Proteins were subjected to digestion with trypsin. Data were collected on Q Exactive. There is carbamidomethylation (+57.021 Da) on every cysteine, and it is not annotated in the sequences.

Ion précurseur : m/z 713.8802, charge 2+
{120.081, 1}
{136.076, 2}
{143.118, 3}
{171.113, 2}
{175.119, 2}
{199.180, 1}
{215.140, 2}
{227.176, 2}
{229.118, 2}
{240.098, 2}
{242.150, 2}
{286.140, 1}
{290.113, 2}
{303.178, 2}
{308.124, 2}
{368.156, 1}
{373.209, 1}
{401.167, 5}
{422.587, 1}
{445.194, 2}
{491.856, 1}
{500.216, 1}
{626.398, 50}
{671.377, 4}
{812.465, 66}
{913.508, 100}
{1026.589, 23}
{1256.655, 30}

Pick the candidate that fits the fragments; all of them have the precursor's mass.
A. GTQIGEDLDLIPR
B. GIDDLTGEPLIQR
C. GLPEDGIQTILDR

Answer B: GIDDLTGEPLIQR. Matched b and y ions: 1 for A, 10 for B and 4 for C.

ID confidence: 0.99
What each peak is:
143.118 a2
171.113 b2
175.119 y1
199.180 int(LI-CO)
215.140 int(LT)
227.176 int(LI)
229.118 int(ID)
242.150 int(IQ)
286.140 b3
303.178 y2
401.167 b4
445.194 int(DDLT)
626.398 y5
812.465 y7
913.508 y8
1026.589 y9
1256.655 y11